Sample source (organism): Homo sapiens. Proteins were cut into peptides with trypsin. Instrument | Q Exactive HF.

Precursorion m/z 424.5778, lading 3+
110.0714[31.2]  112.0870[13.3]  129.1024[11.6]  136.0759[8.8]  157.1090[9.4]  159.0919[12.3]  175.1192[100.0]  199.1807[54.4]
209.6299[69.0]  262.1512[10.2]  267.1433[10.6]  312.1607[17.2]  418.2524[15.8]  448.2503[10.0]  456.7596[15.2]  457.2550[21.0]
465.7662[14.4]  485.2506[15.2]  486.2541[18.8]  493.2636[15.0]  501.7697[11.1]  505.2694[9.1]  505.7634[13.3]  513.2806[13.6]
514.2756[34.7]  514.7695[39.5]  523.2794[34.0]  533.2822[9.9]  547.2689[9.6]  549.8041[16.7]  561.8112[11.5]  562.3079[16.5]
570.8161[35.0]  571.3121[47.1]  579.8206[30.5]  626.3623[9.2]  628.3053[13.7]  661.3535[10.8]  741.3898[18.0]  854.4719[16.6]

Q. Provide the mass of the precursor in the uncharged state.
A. The calculation (m/z − 1.00728) × 3 returns 1270.712 Da.

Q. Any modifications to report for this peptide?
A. Modifications to report: none.

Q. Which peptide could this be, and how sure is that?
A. LLDQLRDSRR
Estimated probability: 0.99

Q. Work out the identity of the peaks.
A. 175.1192 = y1, 209.6299 = y3++, 199.1807 = a2, 571.3121 = y9-NH3++, 514.7695 = y8-NH3++, 570.8161 = y9-H2O++, 514.2756 = y8-H2O++, 523.2794 = y8++, 579.8206 = y9++, 457.2550 = y7-NH3++, 854.4719 = b7, 418.2524 = y3, 456.7596 = y7-H2O++, 465.7662 = y7++, 513.2806 = DQLR internal, 112.0870 = immonium R-NH3, 267.1433 = y4++, 533.2822 = y4, 157.1090 = y1-H2O

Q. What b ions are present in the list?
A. b7.

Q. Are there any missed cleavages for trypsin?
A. The chain stayed uncut after R6 and R9, which makes 2.

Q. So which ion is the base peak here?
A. At m/z 175.1192: y1, corresponding to the last residue (R), charge 1+.

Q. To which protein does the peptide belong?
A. Laminin subunit beta-3 (LAMB3, Q13751), residues 738 to 747.